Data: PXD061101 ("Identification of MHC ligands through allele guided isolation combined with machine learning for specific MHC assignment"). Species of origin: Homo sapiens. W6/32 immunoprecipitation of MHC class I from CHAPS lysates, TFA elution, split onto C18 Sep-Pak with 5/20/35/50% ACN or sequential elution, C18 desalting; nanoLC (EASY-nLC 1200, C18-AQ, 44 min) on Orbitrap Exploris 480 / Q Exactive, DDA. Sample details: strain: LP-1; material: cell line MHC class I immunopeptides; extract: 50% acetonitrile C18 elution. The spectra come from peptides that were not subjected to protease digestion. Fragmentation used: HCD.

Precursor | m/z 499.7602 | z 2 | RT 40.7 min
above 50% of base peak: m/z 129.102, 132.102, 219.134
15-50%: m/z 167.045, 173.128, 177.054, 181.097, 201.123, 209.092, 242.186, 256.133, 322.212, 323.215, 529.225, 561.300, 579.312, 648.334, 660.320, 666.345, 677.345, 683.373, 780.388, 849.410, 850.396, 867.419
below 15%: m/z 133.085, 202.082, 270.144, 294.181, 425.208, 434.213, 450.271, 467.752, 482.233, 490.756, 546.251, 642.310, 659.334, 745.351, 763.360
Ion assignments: 132.102 -> y1 +L, 219.134 -> y2 +S, 677.345 -> y6, 209.092 -> b2 +(pyro)-QP, 450.271 -> b4 +IK, 579.312 -> b5 +E, 666.345 -> b6 +S, 780.388 -> b7 +N, 867.419 -> b8 +S, 434.213 -> b8^2+, 201.123 -> y2-H2O, 659.334 -> y6-H2O, 660.320 -> y6-NH3, 561.300 -> b5-H2O, 648.334 -> b6-H2O, 763.360 -> b7-NH3, 849.410 -> b8-H2O, 850.396 -> b8-NH3, 425.208 -> b8-H2O^2+, 181.097 -> a2, 294.181 -> a3, 490.756 -> precursor-H2O^2+, 202.082 -> int. SN, 242.186 -> int. IK
Rank 1: (pyro)-QPIKESNSL
Probability correct: 99%
Calculated monoisotopic mass: 997.5080 Da; Mass error: -2.2 ppm; Share of listed intensity explained: 65%; Protein: Ubiquitin carboxyl-terminal hydrolase 24 (USP24, Q9UPU5); Residues: 1353-1361; Organism: Homo sapiens; Neutral mass: 997.506 Da